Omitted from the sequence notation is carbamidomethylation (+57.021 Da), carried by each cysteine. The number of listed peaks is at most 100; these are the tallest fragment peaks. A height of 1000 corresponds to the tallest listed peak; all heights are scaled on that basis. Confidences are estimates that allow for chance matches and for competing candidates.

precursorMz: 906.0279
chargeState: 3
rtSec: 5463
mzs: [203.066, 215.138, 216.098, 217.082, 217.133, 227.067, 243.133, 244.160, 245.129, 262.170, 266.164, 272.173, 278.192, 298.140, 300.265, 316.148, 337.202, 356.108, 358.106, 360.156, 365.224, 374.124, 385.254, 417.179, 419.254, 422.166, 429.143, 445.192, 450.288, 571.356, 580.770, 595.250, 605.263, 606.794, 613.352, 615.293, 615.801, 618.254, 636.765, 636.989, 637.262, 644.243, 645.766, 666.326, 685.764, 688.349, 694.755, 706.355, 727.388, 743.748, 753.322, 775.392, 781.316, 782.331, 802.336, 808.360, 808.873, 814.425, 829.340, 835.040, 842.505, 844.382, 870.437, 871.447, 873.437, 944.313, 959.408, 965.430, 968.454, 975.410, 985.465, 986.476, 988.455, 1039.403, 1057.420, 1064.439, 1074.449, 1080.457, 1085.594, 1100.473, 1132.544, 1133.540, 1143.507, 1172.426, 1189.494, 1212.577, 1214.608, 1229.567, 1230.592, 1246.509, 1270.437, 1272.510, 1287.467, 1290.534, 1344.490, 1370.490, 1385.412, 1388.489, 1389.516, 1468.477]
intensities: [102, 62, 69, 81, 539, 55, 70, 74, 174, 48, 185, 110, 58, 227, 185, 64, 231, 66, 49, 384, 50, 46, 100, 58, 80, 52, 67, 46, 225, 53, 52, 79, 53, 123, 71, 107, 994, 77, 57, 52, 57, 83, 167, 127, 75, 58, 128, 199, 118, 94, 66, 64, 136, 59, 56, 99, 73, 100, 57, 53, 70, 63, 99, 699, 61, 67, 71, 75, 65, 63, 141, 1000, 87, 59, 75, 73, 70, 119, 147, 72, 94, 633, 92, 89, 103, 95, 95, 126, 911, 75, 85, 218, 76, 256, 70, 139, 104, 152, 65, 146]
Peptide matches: {"DSLEK(+4.03)ES(+79.97)S(+79.97)DDDTPFDGSNYLADK(+4.03)": "99%"}
Modified residues: a SILAC label on K5, phosphorylation on S7, phosphorylation on S8 and a SILAC label on K23
Formula: C106H152[2H]8N26O53P2
Calculated mass: 2715.0601 Da
Precursor mass error: +0.6 ppm
Share of listed intensity explained: 63%
Cleavages seen: 15 of 22
Organism: Homo sapiens
Residues the ladder does not order: D1-S2, K5-E6, S7-D11, D22-K23
Annotated peaks:
266.164  y2
337.202  y3
450.288  y4
613.352  y5
727.388  y6
814.425  y7
871.447  y8
986.476  y9
1133.540  y10
1230.592  y11
615.801  y11(2+)
666.326  y12(2+)
203.066  b2
316.148  b3
445.192  b4
706.355  b6
1385.412  b11
743.748  b12(2+)
217.133  y4-NH3(2+)
968.454  y9-H2O
1212.577  y11-H2O
606.794  y11-H2O(2+)
298.140  b3-H2O
688.349  b6-H2O
1172.426  b10-H3PO4
1287.467  b11-H3PO4
644.243  b11-H3PO4(2+)
1388.489  b12-H3PO4
1468.477  b12-H2O
694.755  b12-H3PO4(2+)
215.138  internal LE-CO
217.082  internal DT
243.133  internal LE
244.160  internal EK(+4.03)-H2O
245.129  internal PF
262.170  internal EK(+4.03)
360.156  internal PFD
417.179  internal PFDG
422.166  internal GSNY
618.254  internal PFDGSN

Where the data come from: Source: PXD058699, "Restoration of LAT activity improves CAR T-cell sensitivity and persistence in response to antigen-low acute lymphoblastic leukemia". Sample source (organism): Homo sapiens. Experimental condition: strain: Jurkat (CD22BBz CAR clone) co-incubated with NALM6; material: cells; time: 15 min co-incubation; extract: phosphopeptides (TiO2 and Fe-NTA enrichment); fraction: high pH fraction 5. Proteolysis: trypsin. Instrument: Q Exactive HF-X; fragmentation: HCD.